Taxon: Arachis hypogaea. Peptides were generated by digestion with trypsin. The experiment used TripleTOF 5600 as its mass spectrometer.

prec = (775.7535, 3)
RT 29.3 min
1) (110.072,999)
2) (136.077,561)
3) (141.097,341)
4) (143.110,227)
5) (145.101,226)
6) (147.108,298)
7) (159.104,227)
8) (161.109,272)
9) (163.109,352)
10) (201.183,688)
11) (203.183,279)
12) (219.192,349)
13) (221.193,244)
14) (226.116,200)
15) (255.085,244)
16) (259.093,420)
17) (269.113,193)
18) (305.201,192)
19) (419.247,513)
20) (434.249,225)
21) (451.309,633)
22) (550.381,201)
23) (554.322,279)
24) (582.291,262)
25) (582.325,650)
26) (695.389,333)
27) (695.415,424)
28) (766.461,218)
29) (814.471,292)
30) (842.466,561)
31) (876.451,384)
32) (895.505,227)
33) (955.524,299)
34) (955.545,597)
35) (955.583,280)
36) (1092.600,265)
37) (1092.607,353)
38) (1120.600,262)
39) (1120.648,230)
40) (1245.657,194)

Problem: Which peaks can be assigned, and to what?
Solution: y1 at 451.309 | y2 at 550.381 | y4 at 766.461 | y5 at 895.505 | y7 at 1120.600 | b1 at 419.247 | b2 at 582.325 | b3 at 695.415 | b4 at 842.466 | b5 at 955.545 | b6 at 1092.607 | a2 at 554.322 | a4 at 814.471 | int(PQ) at 226.116 | imm. H at 110.072 | imm. Y at 136.077

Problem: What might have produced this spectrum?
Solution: (itraq8)-NYIFLHIPQESEVK(itraq8) (confidence 99%)

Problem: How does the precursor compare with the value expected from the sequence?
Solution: Error in ppm: -25.9 (calculated m/z 775.7736).

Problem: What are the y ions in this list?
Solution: y1, y2, y4, y5 and y7.

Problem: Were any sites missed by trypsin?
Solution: The peptide contains none.

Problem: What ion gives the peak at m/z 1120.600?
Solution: The ion observed at m/z 1120.600 is y7. It represents the last 7 residues (PQESEVK), charge 1+.